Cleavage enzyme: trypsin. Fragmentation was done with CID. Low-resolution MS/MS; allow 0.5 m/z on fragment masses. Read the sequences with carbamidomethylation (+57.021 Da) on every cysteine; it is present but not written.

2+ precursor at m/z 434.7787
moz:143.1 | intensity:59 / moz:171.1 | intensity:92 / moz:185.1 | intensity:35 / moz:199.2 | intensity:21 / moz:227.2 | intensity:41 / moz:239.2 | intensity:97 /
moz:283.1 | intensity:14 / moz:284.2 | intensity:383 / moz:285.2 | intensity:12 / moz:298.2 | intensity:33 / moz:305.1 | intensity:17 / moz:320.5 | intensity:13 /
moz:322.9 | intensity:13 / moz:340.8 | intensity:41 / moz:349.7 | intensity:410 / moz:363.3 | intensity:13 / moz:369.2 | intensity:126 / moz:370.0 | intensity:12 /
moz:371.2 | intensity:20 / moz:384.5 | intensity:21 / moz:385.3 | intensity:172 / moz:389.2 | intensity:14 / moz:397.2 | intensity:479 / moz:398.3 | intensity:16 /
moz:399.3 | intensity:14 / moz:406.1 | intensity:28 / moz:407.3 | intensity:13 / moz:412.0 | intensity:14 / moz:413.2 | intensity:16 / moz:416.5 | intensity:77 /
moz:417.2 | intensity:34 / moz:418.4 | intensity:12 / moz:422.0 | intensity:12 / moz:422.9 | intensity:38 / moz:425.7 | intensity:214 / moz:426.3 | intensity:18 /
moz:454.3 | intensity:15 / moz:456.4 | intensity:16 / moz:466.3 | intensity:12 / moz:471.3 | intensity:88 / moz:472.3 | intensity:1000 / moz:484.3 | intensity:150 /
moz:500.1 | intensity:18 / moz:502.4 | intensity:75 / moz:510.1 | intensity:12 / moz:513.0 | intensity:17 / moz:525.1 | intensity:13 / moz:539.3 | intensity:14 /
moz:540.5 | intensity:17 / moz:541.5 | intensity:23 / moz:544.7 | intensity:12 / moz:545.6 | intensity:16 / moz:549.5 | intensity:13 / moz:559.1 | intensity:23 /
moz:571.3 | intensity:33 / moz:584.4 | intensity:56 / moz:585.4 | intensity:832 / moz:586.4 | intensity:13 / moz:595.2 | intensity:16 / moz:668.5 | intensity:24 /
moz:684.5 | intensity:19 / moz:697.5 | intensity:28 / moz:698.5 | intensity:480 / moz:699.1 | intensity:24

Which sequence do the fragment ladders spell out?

The precursor, m/z 434.7787 with charge state 2+, has neutral mass 867.543 Da.

Stepping through the y ions from the C-terminus, beginning from water plus a proton (19.018):
y 185.1: +166.1 = unidentified residues
y 298.2: +113.1 = L/I
y 385.3: +87.1 = S
y 472.3: +87.0 = S
y 585.4: +113.1 = L/I
y 698.5: +113.1 = L/I
From the final y ion to the whole peptide (MH+): 170.1 = a gap consistent with A + V, or G + L/I

b series, N-terminal residue first, counted from a proton (1.007):
b2 171.1: +170.1 = a gap consistent with A + V, or G + L/I
b3 284.2: +113.1 = L/I
b4 397.2: +113.0 = L/I
b5 484.3: +87.1 = S
b6 571.3: +87.0 = S
Subtract the last b ion from the whole peptide (MH+, less water): 279.2 = unidentified residues

The steps fix <gap 170.1>LLSSL<gap 166.1>, where a mass stands for residues that they leave open. Read L as L or I.

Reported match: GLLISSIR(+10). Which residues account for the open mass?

170.1 = GL (calculated 170.106)
166.1 = R(+10) (calculated 166.109)
Total: 867.542 Da calculated, 867.543 Da from the precursor.

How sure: 99%
Annotated peaks: y_4+ = 472.3, y_5+ = 585.4, y_6+ = 698.5, b_4+ = 397.2, y_6++ = 349.7, b_3+ = 284.2, parent-H2O++ = 425.7, y_3+ = 385.3, b_5+ = 484.3, a_4+ = 369.2, b_2+ = 171.1, a_2+ = 143.1, y_1+ = 185.1, y_2+ = 298.2, b_6+ = 571.3, b_4+ iso1 = 398.3, y_5+ iso1 = 586.4